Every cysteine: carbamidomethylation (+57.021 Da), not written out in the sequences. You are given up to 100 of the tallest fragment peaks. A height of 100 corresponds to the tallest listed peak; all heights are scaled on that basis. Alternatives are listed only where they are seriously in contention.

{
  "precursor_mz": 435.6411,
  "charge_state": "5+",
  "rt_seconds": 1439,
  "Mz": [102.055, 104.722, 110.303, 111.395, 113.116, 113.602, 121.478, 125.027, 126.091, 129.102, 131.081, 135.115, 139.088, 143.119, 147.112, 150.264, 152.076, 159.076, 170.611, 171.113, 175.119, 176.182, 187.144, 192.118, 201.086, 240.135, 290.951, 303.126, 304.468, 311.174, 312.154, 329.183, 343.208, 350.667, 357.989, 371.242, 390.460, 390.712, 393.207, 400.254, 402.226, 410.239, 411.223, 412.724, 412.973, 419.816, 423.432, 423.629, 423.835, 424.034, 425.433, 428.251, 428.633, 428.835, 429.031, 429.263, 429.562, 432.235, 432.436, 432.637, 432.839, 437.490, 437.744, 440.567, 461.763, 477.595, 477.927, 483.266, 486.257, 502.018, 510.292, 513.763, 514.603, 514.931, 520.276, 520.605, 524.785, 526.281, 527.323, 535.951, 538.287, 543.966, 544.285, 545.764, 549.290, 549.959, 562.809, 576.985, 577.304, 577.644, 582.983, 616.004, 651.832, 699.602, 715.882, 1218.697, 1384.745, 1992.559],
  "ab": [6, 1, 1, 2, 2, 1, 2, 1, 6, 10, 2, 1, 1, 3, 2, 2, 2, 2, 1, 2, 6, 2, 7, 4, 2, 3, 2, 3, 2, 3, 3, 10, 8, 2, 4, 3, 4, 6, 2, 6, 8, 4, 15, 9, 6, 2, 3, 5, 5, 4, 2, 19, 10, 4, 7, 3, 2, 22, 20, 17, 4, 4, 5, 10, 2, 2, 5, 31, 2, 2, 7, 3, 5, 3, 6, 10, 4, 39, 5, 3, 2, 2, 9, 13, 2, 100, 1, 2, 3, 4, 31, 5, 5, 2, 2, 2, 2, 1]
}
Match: [+42.0106]-KGTVVAEKDRPHEGTRPVR
Match probability: 99%
Elemental formula: C92H156N32O29
Calculated mass: 2173.1716 Da
Organism: Homo sapiens
Precursor neutral mass: 2173.169 Da
Stretches of unproven order: G2-T3, P11-E13, G14-T15, P17-V18
Annotation: 102.055 -> Imm-E; 131.081 -> int(GT-CO); 143.119 -> a1; 159.076 -> int(GT); 171.113 -> b1; 175.119 -> y1; 201.086 -> int(AE); 311.174 -> b3-H2O; 312.154 -> b3-NH3; 329.183 -> b3; 343.208 -> y6 2+; 371.242 -> y3; 400.254 -> a4; 402.226 -> y10 3+; 410.239 -> b4-H2O; 411.223 -> b4-NH3; 428.251 -> b4; 432.235 -> precursor-NH3 5+; 432.436 -> precursor-NH3 5+ isotope; 432.637 -> precursor-NH3 5+ 2nd isotope; 432.839 -> precursor-NH3 5+ 3rd isotope; 440.567 -> y11 3+; 483.266 -> y12 3+; 510.292 -> b5-NH3; 524.785 -> y9 2+; 526.281 -> y13 3+; 527.323 -> b5; 549.959 -> b15 3+; 582.983 -> y15 3+; 616.004 -> y16 3+; 651.832 -> y11-NH3 2+; 715.882 -> y12-NH3 2+

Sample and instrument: The sample comes from Homo sapiens. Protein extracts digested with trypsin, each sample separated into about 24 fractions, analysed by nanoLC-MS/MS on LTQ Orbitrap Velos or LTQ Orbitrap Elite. Proteolytic enzyme: trypsin. Fragmented by HCD.